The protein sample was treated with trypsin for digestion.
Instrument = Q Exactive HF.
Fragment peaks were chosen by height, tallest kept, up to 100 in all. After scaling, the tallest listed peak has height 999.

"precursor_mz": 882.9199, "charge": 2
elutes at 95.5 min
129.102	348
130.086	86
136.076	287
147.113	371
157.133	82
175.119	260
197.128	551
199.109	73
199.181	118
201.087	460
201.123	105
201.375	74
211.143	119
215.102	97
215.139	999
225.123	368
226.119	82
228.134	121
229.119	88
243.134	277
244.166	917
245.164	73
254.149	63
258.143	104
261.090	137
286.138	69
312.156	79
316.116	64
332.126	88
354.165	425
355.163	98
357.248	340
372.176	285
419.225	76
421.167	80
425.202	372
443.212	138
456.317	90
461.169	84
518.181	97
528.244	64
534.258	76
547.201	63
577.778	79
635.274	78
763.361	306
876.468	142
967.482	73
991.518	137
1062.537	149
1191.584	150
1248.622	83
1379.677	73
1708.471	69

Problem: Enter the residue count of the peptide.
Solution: The peptide has 16 residues.

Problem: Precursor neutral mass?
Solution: 1763.825 Da, the result of (m/z minus 1.00728) times 2.

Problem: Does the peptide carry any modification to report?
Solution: The answer is no.

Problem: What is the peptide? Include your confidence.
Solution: EIEAMEADGTFDVLPK
Match confidence: 0.99

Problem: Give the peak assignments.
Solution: 215.139: a2 | 244.166: y2 | 201.087: int EA | 354.165: b3-18 | 425.202: b4-18 | 147.113: y1 | 225.123: b2-18 | 129.102: y1-18 | 357.248: y3 | 372.176: b3 | 243.134: b2 | 1191.584: y11 | 1062.537: y10 | 443.212: b4 | 991.518: y9 | 261.090: int ME | 211.143: int LP | 355.163: b3-18 13C | 215.102: int DV | 456.317: y4 | 332.126: int EAM | 130.086: y1-17 | 461.169: int EAME | 421.167: int DGTF | 316.116: int EAD

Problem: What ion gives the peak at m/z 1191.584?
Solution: The peak at m/z 1191.584 is assigned to y11, which represents the last 11 residues (EADGTFDVLPK), charge 1+.

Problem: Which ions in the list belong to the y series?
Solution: y1, y2, y3, y4, y9, y10 and y11.